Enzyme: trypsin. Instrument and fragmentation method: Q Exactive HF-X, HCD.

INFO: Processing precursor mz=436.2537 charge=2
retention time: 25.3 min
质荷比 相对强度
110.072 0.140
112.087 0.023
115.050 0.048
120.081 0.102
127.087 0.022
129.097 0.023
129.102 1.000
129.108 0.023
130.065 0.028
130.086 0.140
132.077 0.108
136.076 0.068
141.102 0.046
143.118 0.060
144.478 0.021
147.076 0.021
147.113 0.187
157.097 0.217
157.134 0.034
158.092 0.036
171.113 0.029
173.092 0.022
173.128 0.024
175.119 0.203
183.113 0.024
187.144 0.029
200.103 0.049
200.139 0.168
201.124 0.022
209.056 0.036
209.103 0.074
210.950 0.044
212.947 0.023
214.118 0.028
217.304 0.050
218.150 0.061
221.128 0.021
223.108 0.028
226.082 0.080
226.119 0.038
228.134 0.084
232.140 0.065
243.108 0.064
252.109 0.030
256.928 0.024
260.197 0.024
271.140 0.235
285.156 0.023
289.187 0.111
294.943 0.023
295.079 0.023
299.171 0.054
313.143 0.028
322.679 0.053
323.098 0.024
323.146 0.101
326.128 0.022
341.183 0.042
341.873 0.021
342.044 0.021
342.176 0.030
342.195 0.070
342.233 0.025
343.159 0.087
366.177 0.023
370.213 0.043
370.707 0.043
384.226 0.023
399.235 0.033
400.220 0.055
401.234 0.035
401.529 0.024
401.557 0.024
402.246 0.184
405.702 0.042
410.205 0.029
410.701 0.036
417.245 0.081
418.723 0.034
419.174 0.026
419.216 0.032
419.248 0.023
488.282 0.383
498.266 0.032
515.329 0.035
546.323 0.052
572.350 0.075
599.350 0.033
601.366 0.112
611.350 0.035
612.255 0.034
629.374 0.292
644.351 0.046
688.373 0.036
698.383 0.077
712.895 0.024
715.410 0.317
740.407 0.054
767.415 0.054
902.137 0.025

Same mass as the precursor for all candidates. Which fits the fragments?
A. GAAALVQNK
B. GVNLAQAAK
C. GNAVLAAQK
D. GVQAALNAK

(B)
b and y ions with a match: 7 for A, 10 for B, 4 for C and 5 for D.

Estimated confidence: confident
Marked peaks: 129.102 [a2] | 130.086 [y1-17] | 147.113 [y1] | 157.097 [b2] | 200.103 [int AQ] | 200.139 [y2-18] | 201.124 [y2-17] | 214.118 [int VN] | 218.150 [y2] | 228.134 [int NL] | 271.140 [b3] | 289.187 [y3] | 299.171 [int NLA] | 342.176 [int AQAA] | 384.226 [b4] | 399.235 [y4-18] | 400.220 [y4-17] | 417.245 [y4] | 488.282 [y5] | 601.366 [y6] | 698.383 [y7-17] | 715.410 [y7]
Looks chimeric with: NQGGLGIGR, 2+, precursor 436.24. Ions: 175.119 [y1] | 232.140 [y2] | 243.108 [b2] | 402.246 [y4] | 515.329 [y5] | 572.350 [y6] | 629.374 [y7]